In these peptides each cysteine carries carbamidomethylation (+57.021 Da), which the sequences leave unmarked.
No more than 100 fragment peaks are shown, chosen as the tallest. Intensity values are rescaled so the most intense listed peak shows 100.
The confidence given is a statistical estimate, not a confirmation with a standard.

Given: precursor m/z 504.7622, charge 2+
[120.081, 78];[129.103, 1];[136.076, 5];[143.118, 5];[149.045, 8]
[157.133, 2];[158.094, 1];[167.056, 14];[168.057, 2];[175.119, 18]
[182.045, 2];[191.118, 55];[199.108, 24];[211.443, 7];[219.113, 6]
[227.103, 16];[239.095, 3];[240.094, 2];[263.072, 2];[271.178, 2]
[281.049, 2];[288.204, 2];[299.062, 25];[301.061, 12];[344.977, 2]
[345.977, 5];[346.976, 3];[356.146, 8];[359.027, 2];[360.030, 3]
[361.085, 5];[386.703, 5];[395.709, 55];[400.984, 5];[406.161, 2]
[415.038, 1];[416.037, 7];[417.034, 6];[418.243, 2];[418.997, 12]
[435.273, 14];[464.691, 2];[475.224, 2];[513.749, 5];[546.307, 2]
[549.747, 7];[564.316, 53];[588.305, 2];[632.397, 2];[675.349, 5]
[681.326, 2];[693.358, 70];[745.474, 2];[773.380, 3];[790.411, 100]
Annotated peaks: y1 = 175.119; y2 = 288.204; y3 = 435.273; y4 = 564.316; y5 = 693.358; y6 = 790.411; y6^2+ = 395.709; b2 = 219.113; y1-17 = 158.094; y2-17 = 271.178; y3-17 = 418.243; y4-18 = 546.307; y5-18 = 675.349; y6-17 = 773.380; y6-18^2+ = 386.703; a2 = 191.118; int PE-28 = 199.108; int PE = 227.103; int PEE = 356.146; int EEF = 406.161; F immonium = 120.081
Candidate: AFPEEFLR
Chance of being right: 99%
Could also be: n/a
Modifications: none
Elemental formula: C48H69N11O13
Calculated mass: 1007.5076 Da
Error: +2.2 ppm
Matched intensity: 76%
Backbone bonds with an ion: 6 of 7
Protein: Acetylornithine aminotransferase (argD, Q57F57)
Location: 196-203
Organism: Brucella abortus
Order taken from the database: A1-F2

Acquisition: The sample was taken from Brucella abortus. Recorded for this sample: strain: 104-M; material: cells. Digest: trypsin. Spectrometer: Q Exactive.